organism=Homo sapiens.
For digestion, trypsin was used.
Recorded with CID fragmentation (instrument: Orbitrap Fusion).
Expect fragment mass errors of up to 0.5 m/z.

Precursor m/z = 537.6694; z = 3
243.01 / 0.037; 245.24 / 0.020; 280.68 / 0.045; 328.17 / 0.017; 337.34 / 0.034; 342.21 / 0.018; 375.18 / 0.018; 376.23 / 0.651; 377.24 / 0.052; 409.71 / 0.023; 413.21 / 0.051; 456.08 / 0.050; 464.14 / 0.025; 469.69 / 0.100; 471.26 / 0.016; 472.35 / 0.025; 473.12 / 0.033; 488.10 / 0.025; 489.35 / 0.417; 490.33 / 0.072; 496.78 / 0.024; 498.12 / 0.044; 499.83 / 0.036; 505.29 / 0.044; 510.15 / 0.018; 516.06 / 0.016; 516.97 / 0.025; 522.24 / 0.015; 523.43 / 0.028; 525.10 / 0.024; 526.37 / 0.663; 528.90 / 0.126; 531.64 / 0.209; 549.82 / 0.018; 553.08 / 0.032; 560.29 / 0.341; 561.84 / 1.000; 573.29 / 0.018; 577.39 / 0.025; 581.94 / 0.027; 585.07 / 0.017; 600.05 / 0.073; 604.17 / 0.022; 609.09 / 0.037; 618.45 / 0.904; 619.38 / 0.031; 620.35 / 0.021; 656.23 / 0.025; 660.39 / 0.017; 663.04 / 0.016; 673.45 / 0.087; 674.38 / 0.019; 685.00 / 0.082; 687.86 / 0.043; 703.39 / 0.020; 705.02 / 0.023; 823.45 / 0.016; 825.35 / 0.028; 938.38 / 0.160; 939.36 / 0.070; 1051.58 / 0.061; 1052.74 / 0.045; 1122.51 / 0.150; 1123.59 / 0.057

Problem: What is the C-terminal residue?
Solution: Lysine, K.

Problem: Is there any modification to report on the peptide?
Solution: Yes, it carries a TMT 6/10/11-plex tag on K13.

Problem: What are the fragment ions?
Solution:
243.01	b2
280.68	y3(2+)
337.34	y4(2+)
342.21	b3
376.23	y1
377.24	y1 isotope
413.21	b4
469.69	b9(2+)
472.35	y2-17
489.35	y2
490.33	y2 isotope
526.37	b10(2+)
531.64	precursor-18(3+)
560.29	y3
561.84	b11(2+)
600.05	y9(2+)
618.45	b12(2+)
673.45	y4
674.38	y4 isotope
685.00	y11(2+)
825.35	b8
938.38	b9
939.36	b9 isotope
1051.58	b10
1052.74	b10 isotope
1122.51	b11
1123.59	b11 isotope

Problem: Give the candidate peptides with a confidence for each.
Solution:
#1 LEVAPISDIIAIK(tmt) - 0.99